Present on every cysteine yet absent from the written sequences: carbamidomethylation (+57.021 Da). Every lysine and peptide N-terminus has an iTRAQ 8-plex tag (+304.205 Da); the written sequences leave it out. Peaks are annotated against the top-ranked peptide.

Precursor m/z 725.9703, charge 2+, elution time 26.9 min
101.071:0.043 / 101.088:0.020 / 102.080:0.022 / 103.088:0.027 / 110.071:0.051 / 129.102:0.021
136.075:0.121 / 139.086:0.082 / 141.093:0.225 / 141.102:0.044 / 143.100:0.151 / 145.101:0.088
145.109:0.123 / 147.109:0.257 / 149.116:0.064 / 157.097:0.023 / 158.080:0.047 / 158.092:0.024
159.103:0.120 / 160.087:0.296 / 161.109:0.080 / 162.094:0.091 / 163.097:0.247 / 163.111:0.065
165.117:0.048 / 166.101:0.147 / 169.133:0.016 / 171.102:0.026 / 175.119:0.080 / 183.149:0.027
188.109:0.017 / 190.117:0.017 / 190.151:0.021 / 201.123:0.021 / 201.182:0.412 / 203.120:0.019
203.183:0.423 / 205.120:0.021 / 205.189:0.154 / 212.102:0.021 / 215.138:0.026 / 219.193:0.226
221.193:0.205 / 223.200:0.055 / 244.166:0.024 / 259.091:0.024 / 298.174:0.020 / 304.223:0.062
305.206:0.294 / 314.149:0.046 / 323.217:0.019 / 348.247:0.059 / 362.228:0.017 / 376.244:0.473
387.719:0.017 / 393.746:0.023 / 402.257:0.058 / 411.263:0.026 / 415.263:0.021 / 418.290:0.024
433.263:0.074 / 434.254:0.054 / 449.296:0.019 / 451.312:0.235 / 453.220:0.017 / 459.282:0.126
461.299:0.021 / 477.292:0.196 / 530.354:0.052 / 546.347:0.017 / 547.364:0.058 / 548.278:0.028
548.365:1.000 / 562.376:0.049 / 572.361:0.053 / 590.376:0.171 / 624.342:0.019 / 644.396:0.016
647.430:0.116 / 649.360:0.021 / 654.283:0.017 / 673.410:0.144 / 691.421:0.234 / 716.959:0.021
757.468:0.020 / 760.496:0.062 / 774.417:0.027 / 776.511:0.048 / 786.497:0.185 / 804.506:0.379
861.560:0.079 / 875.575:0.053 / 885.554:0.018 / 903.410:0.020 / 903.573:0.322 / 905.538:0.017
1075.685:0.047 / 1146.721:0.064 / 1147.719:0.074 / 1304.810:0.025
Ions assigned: y1 = 451.312; y2 = 548.365; y3 = 647.430; y5 = 861.560; y7 = 1075.685; b1 = 376.244; b2 = 477.292; b3 = 590.376; b4 = 691.421; b5 = 804.506; b6 = 903.573; y2-H2O = 530.354; b2-H2O = 459.282; b3-H2O = 572.361; b4-H2O = 673.410; b5-H2O = 786.497; b6-H2O = 885.554; a1 = 348.247; a2 = 449.296; a3 = 562.376; a5 = 776.511; a6 = 875.575; parent-H2O++ = 716.959; whole tag = 305.206
Peptide: ATITLVPK (very high, 99%)
Elemental formula: C53[13C]14H119N15[15N]2O17; Monoisotopic mass: 1449.9380 Da; Mass error: -8.2 ppm; Share of listed intensity explained: 45%; Bond coverage: 7 of 7; Protein's organism: Microcystis aeruginosa; Observed mass: 1449.926 Da; Order taken from the database: none

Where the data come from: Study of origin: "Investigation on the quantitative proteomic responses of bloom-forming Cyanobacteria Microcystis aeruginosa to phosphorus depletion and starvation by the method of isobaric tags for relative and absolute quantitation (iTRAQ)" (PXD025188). The specimen is from Microcystis aeruginosa. Recorded for this sample: strain: FACHB-905; material: cells; medium: BG-11 with varied phosphorus; time: 7 days; mixed conditions: phosphorus 5.4 mg/L (2 replicates), 0.054 mg/L (3 replicates), 0 mg/L (3 replicates); fraction: SCX fraction 10. Digestion of the proteins employed trypsin. Measured on Q Exactive HF (HCD).